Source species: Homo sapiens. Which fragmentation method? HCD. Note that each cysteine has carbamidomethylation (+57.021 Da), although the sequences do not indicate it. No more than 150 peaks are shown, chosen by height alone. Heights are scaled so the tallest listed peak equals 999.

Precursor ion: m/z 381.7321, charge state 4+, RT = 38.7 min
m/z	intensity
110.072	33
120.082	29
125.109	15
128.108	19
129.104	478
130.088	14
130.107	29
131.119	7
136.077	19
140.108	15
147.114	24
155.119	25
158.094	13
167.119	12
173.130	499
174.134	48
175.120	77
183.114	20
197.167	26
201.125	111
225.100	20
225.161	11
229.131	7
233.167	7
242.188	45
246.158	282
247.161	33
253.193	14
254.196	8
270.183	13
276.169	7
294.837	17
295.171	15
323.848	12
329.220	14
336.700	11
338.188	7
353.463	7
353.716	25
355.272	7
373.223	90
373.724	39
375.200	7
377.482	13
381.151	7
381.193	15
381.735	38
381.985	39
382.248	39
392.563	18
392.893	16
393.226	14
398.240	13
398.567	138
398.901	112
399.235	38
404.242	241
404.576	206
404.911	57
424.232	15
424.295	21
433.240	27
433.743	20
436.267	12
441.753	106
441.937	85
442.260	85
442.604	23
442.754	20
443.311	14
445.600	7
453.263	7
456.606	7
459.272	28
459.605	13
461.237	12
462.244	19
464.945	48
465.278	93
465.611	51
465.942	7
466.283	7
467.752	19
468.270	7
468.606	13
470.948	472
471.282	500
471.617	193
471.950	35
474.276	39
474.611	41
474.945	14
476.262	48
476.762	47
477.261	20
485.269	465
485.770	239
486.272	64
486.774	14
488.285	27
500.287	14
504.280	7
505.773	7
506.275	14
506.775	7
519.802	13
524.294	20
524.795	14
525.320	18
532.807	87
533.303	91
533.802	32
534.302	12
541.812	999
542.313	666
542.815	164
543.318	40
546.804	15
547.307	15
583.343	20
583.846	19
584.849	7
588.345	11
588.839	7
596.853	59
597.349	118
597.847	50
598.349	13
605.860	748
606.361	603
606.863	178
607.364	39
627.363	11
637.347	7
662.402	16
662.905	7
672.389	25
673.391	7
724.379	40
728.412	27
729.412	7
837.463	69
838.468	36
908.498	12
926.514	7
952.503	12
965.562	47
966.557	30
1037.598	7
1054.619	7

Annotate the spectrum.
175.12 is y1, 246.16 is y2, 375.20 is y3, 488.29 is y4, 373.22 is y6^2+, 441.75 is y7^2+, 294.84 is y7^3+, 485.27 is y8^2+, 323.85 is y8^3+, 541.81 is y9^2+, 605.86 is y10^2+, 404.24 is y10^3+, 662.40 is y11^2+, 441.94 is y11^3+, 470.95 is y12^3+, 353.46 is y12^4+, 201.13 is b2, 158.09 is y1-17, 229.13 is y2-17, 627.36 is y5-17, 728.41 is y6-17, 433.24 is y7-17^2+, 952.50 is y8-17, 476.26 is y8-18^2+, 532.81 is y9-18^2+, 533.30 is y9-17^2+, 596.85 is y10-18^2+, 597.35 is y10-17^2+, 183.11 is b2-18, 424.30 is b4-18, 173.13 is a2, 377.48 is parent-17^4+, 381.74 is parent^4+, 225.10 is SH internal, 242.19 is LK internal, 329.22 is SLK internal, 355.27 is LKL internal, 466.28 is KLSH internal, 500.29 is TRLE internal, 110.07 is imm H, 174.13 is a2 13C, 247.16 is y2 13C, 295.17 is y7^3+ 13C, 373.72 is y6^2+ 13C, 381.99 is parent^4+ 13C, 404.58 is y10^3+ 13C, 404.91 is y10^3+ 13C2, 433.74 is y7-17^2+ 13C, 471.28 is y12^3+ 13C, 471.62 is y12^3+ 13C2, 471.95 is y12^3+ 13C3, 476.76 is y8-18^2+ 13C, 477.26 is y8-18^2+ 13C2, 485.77 is y8^2+ 13C, 486.27 is y8^2+ 13C2, 486.77 is y8^2+ 13C3, 533.80 is y9-17^2+ 13C, 534.30 is y9-17^2+ 13C2, 542.31 is y9^2+ 13C, 542.82 is y9^2+ 13C2, 543.32 is y9^2+ 13C3, 597.85 is y10-17^2+ 13C, 598.35 is y10-17^2+ 13C2, 606.36 is y10^2+ 13C, 606.86 is y10^2+ 13C2, 607.36 is y10^2+ 13C3, 662.91 is y11^2+ 13C, 729.41 is y6-17 13C

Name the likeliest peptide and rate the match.
LSLKLSHTRLEAR (very strong, 99%)